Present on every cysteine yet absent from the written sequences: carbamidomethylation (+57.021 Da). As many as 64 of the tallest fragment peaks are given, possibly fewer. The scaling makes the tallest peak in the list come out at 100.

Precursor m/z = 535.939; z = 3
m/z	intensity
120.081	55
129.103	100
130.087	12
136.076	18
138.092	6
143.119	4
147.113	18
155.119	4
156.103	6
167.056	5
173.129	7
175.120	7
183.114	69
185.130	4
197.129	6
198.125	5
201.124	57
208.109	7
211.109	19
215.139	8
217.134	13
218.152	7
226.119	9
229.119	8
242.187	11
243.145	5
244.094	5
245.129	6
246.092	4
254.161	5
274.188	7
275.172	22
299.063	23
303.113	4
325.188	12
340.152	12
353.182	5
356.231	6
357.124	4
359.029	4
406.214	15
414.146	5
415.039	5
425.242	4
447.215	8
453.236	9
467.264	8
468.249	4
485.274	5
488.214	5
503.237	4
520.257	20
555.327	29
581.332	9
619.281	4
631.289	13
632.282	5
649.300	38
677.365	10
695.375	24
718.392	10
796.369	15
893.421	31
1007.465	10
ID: EVELKNPFENMGAK
Probability correct: 99%
Could also be: n/a
Chemical formula: C70H112N18O23S
Intensity explained: 65%
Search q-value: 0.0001
Neutral mass: 1604.795 Da
Assignments:
147.113: y_1+
218.152: y_2+
275.172: y_3+
138.092: y_3++
406.214: y_4+
520.257: y_5+
649.300: y_6+
796.369: y_7+
893.421: y_8+
447.215: y_8++
1007.465: y_9+
229.119: b_2+
129.103: y_1-H2O+
130.087: y_1-NH3+
631.289: y_6-H2O+
211.109: b_2-H2O+
340.152: b_3-H2O+
453.236: b_4-H2O+
581.332: b_5-H2O+
695.375: b_6-H2O+
201.124: a_2+
217.134: internal-PF-CO
242.187: internal-LK
243.145: internal-KN
244.094: internal-EN
245.129: internal-PF
246.092: internal-NM
303.113: internal-NMG
356.231: internal-LKN
485.274: internal-ELKN
488.214: internal-NPFE
120.081: imm F

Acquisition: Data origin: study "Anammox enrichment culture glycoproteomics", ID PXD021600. Species listed for the study: Candidatus Kuenenia stuttgartensis and Candidatus Brocadia sapporoensis. Experimental condition: material: enrichment culture biomass. Proteolysis was carried out with trypsin. The fragmentation method was HCD, and the measurements were made on Q Exactive.